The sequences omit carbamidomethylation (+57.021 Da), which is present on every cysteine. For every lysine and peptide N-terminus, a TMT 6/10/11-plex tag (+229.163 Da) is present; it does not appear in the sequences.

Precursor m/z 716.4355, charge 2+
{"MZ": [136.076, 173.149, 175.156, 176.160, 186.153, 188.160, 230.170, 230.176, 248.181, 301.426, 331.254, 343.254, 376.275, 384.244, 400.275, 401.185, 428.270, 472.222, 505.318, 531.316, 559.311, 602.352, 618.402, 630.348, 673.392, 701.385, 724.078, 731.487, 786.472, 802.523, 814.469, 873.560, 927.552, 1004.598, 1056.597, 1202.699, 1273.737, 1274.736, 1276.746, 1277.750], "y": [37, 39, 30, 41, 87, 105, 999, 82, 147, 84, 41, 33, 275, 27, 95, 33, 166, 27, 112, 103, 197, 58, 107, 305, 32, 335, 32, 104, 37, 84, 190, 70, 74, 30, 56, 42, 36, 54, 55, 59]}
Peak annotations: 376.275 (y1) | 505.318 (y2) | 618.402 (y3) | 731.487 (y4) | 802.523 (y5) | 873.560 (y6) | 1004.598 (y7) | 428.270 (b2) | 559.311 (b3) | 630.348 (b4) | 701.385 (b5) | 814.469 (b6) | 927.552 (b7) | 1056.597 (b8) | 400.275 (a2) | 531.316 (a3) | 602.352 (a4) | 673.392 (a5) | 786.472 (a6) | 230.170 (cleaved tag)
Best match: PTMAALLEK
Posterior probability: 99%
Other possibilities: n/a
Molecular formula: C59[13C]8H116N12[15N]2O17S | Calculated mass: 1430.8573 Da | Share of listed intensity explained: 76% | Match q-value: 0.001 | Protein match: Leucine-rich repeat-containing protein 7 (Lrrc7, Q80TE7) | Residues: 1222-1230 | Species: Mus musculus

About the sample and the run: The sample under study is from Mus musculus. The sample: run type: fraction series; material: hippocampus; time: 12 months of age; extract: RIPA-insoluble fraction (8 M urea, 2% SDS); tmt mix: wild type and N40K transgenic; fraction: 30. The digestion used trypsin. These are HCD spectra acquired on Q Exactive HF.